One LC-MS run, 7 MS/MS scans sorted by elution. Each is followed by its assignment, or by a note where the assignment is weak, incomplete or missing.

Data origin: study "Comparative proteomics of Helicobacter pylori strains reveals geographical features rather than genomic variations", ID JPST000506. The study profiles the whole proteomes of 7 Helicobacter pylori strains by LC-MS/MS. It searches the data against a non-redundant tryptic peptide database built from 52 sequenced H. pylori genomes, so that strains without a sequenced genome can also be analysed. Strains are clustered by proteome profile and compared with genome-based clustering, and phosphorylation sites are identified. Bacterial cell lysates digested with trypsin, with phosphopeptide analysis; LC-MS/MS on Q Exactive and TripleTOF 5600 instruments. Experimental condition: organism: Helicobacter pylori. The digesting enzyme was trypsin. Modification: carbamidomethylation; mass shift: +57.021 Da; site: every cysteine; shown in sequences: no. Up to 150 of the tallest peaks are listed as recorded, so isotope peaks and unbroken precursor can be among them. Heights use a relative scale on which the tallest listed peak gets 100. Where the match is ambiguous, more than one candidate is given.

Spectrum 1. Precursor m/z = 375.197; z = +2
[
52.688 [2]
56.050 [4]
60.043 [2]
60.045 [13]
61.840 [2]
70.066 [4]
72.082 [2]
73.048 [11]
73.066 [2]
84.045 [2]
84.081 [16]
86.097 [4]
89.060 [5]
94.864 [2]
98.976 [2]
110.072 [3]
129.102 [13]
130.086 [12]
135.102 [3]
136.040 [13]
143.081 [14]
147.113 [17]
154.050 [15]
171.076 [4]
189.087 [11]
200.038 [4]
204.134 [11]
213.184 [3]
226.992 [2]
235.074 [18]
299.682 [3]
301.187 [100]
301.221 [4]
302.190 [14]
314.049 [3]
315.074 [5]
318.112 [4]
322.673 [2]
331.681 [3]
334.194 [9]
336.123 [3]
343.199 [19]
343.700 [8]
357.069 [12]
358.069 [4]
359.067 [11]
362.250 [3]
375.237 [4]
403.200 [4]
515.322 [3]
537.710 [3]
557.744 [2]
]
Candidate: SM(ox)TIPGK, probability 0.99
Chemical formula: C31H56N8O11S; Calculated mass: 748.3789 Da; Neutral mass: 748.379 Da
Ion assignments: 60.05 a1; 70.07 immonium P; 84.08 immonium K-NH3; 86.10 immonium L/I; 129.10 y1-H2O; 130.09 y1-NH3; 147.11 y1; 171.08 b2-CH4SO; 204.13 y2; 235.07 b2; 299.68 y6-CH4SO 2+; 301.19 y3; 302.19 y3 M+1; 318.11 b3-H2O; 322.67 y6-H2O 2+; 331.68 y6 2+; 336.12 b3; 343.20 precursor-CH4SO 2+; 343.70 precursor-CH4SO 2+ M+1; 515.32 y5

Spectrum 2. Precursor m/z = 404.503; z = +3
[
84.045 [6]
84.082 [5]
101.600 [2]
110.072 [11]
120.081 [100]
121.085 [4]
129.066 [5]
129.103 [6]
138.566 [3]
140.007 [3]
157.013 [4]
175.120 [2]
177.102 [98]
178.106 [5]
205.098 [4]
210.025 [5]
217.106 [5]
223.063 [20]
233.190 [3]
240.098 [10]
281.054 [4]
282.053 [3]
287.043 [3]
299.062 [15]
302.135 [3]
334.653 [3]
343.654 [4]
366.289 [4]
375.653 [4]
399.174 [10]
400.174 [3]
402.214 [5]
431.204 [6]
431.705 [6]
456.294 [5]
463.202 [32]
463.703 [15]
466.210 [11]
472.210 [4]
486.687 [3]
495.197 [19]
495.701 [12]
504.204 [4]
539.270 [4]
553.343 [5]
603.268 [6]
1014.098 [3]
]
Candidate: GFEQM(ox)HSM(ox)GR, probability 0.99
Chemical formula: C48H74N16O17S2; Calculated mass: 1210.4859 Da; Neutral mass: 1210.487 Da
Ion assignments: 84.05 immonium E-H2O; 110.07 immonium H; 120.08 immonium F; 121.09 immonium F M+1; 175.12 y1; 177.10 a2; 178.11 a2 M+1; 205.10 b2; 302.14 y5 2+; 343.65 y6-CH4SO 2+; 375.65 y6 2+; 402.21 y4-CH4SO; 466.21 y4; 472.21 y8-CH4SO 2+; 495.20 y8-H2O 2+; 495.70 y8-H2O 2+ M+1; 504.20 y8 2+; 539.27 y5-CH4SO; 603.27 y5

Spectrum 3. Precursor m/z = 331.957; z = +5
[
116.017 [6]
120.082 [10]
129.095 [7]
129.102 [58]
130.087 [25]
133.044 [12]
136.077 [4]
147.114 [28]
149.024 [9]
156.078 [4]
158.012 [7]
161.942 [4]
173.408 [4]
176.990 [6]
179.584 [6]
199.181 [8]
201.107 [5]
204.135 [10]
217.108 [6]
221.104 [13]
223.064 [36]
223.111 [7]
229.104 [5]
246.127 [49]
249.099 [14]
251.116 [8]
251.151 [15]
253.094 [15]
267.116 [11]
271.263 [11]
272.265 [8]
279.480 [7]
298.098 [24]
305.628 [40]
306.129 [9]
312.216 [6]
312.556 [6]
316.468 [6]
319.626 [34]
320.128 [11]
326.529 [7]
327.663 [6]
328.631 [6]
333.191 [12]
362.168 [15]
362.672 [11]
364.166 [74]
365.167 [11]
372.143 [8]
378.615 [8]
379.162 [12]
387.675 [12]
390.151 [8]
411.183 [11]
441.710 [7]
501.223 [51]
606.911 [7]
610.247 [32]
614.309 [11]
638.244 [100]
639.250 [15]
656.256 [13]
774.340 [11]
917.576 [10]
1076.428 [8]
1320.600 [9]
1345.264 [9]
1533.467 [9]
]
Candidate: EHHDHIICLHCGK, probability 0.99
Chemical formula: C69H106N24O20S2; Calculated mass: 1654.7457 Da; Neutral mass: 1654.749 Da
Ion assignments: 129.10 y1-H2O; 130.09 y1-NH3; 133.04 immonium C(cam); 147.11 y1; 204.14 y2; 249.10 b2-H2O; 251.12 y4 2+; 251.15 int. HI; 253.09 int. HD; 298.10 int. HC; 319.63 b5-H2O 2+; 320.13 b5-H2O 2+ M+1; 328.63 b5 2+; 364.17 y3; 365.17 y3 M+1; 379.16 y6-NH3 2+; 387.68 y6 2+; 390.15 int. HHD; 411.18 int. CLH; 501.22 y4; 614.31 y5; 638.24 b5-H2O; 639.25 b5-H2O M+1; 656.26 b5; 774.34 y6

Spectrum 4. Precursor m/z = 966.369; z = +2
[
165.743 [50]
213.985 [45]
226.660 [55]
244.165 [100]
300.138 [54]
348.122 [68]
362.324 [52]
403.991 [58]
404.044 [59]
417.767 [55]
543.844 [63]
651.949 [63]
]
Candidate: MSESQSM(ox)QEEM(ox)QDDPK, probability 0.55
Neutral mass: 1930.723 Da
Ion assignments: 244.17 y2; 348.12 b3

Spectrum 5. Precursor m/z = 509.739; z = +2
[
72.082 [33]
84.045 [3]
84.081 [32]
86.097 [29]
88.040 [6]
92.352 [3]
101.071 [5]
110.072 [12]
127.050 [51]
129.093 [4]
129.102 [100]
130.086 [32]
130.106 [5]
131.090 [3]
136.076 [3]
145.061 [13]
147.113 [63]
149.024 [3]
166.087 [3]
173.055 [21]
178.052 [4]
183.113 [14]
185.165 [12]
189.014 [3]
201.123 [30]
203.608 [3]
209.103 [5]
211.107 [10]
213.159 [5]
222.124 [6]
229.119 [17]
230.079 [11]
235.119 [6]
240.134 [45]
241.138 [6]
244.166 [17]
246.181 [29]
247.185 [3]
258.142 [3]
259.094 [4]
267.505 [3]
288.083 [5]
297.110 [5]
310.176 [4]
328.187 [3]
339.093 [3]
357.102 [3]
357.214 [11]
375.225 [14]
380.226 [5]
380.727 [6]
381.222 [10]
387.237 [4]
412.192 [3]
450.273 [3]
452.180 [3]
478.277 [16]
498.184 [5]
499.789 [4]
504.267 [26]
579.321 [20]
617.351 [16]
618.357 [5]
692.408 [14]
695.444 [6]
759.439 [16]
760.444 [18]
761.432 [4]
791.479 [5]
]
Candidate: GDDNLEEVK, probability 0.99
Chemical formula: C41H67N11O19; Calculated mass: 1017.4615 Da; Neutral mass: 1017.463 Da
Ion assignments: 72.08 immonium V; 84.05 immonium E-H2O; 84.08 immonium K-NH3; 86.10 immonium L/I; 88.04 immonium D; 129.10 y1-H2O; 130.09 y1-NH3; 130.11 y1-H2O M+1; 131.09 y1-NH3 M+1; 145.06 a2; 147.11 y1; 173.06 b2; 246.18 y2; 247.19 y2 M+1; 288.08 b3; 357.21 y3-H2O; 375.23 y3; 498.18 b5-NH3; 504.27 y4; 617.35 y5; 618.36 y5 M+1
Another precursor seems to contribute: EVVLTPHPK (2+, m/z 510.30): 229.12 b2; 244.17 y2; 328.19 b3; 381.22 y3; 478.28 y4; 579.32 y5; 692.41 y6; 791.48 y7

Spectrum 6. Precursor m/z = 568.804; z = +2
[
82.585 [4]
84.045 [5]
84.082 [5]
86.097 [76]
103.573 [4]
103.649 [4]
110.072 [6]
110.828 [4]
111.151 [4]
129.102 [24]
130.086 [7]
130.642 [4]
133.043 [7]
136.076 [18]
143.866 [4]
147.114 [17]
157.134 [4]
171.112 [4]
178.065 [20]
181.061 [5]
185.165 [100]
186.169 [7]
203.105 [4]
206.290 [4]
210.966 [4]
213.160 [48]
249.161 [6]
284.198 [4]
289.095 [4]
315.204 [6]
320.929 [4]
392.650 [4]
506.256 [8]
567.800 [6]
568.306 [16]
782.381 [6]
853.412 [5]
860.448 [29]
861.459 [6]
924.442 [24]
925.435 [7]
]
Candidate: IVASM(ox)LSTGNK, probability 0.90
Chemical formula: C47H85N13O17S; Calculated mass: 1135.5907 Da; Neutral mass: 1135.593 Da
Ion assignments: 84.08 immonium K-NH3; 86.10 immonium L/I; 129.10 y1-H2O; 130.09 y1-NH3; 147.11 y1; 171.11 int. VA; 185.17 a2; 186.17 a2 M+1; 213.16 b2; 284.20 b3; 506.26 y5; 853.41 y8; 860.45 y9-CH4SO; 924.44 y9

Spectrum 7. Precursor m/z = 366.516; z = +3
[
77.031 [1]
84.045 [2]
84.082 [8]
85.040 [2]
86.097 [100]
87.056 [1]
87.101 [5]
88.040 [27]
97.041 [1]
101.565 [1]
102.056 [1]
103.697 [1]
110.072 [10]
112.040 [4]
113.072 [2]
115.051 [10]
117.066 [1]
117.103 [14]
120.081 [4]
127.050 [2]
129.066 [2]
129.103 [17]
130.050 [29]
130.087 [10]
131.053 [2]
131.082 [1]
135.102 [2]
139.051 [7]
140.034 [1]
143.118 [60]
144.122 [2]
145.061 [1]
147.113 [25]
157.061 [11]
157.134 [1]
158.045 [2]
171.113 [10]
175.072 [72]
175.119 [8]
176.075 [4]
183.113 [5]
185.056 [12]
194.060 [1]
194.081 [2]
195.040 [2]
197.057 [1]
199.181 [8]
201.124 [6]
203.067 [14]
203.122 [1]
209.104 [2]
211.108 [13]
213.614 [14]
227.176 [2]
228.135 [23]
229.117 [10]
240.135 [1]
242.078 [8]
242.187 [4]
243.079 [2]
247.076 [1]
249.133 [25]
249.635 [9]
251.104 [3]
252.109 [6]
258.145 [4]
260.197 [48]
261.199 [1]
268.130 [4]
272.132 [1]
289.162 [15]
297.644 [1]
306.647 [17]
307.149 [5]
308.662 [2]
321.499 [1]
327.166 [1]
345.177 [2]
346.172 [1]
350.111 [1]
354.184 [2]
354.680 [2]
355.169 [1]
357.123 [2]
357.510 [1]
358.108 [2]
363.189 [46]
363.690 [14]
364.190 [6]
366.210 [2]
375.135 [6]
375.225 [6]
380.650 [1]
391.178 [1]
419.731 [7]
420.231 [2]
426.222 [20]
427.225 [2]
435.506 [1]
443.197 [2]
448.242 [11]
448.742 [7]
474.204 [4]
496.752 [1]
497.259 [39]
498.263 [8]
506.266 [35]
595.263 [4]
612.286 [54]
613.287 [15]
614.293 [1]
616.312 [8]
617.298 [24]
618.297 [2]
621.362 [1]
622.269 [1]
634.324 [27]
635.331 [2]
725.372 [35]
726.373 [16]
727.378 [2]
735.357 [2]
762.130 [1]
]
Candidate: DSGILDAHNR, probability 0.99
Chemical formula: C44H72N16O17; Calculated mass: 1096.5261 Da; Neutral mass: 1096.526 Da
Ion assignments: 86.10 immonium L/I; 87.06 immonium N; 87.10 immonium L/I M+1; 88.04 a1; 110.07 immonium H; 117.07 int. SG-CO; 127.05 int. SG-H2O; 143.12 int. GI-CO; 144.12 int. GI-CO M+1; 145.06 int. SG; 171.11 int. GI; 175.07 a2; 175.12 y1; 176.08 a2 M+1; 185.06 b2-H2O; 199.18 int. IL-CO; 201.12 int. LD-CO; 203.07 b2; 209.10 int. AH; 213.61 y3 2+; 227.18 int. IL; 229.12 int. LD; 240.14 int. SGI-H2O; 242.08 b3-H2O; 243.08 b3-H2O M+1; 249.13 y4 2+; 249.64 y4 2+ M+1; 252.11 int. HN; 258.15 int. SGI; 289.16 y2; 297.64 y5-H2O 2+; 306.65 y5 2+; 307.15 y5 2+ M+1; 354.18 y6-H2O 2+; 363.19 y6 2+; 363.69 y6 2+ M+1; 364.19 y6 2+ M+2; 419.73 y7 2+; 420.23 y7 2+ M+1; 426.22 y3; 427.23 y3 M+1; 448.24 y8 2+; 448.74 y8 2+ M+1; 497.26 y4; 498.26 y4 M+1; 595.26 y5-NH3; 612.29 y5; 613.29 y5 M+1; 614.29 y5 M+2; 725.37 y6; 726.37 y6 M+1; 727.38 y6 M+2